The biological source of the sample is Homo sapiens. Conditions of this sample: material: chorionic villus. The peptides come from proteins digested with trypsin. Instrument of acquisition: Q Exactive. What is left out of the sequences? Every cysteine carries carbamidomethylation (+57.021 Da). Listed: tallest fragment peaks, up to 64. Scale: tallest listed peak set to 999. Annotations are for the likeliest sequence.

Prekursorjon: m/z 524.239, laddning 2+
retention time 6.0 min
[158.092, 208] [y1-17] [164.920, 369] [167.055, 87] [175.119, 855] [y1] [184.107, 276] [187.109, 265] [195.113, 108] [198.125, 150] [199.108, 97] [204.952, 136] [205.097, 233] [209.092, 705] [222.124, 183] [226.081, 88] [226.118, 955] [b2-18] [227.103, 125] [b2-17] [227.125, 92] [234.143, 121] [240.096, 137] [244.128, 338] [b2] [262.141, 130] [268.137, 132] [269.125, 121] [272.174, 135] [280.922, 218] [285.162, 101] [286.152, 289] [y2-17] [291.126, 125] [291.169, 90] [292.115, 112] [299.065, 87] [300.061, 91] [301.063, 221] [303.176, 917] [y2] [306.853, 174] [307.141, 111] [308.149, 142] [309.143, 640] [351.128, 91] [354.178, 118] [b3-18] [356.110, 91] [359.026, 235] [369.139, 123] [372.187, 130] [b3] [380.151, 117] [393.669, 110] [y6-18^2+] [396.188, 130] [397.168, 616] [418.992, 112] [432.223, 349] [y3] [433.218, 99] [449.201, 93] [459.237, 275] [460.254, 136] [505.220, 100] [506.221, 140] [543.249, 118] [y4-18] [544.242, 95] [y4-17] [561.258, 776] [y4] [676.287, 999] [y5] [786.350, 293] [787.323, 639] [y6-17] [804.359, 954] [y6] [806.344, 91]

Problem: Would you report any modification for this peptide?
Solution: Negative.

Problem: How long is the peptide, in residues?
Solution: 8 amino acid residues.

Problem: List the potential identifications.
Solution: DKQDEEQR
How sure: 0.99

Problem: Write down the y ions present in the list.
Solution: y1, y2, y3, y4, y5 and y6.

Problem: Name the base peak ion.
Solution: The ion y5 accounts for m/z 676.287: the last 5 residues (DEEQR), charge 1+.

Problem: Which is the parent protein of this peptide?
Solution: Calreticulin (CALR, P27797), residues 359 to 366.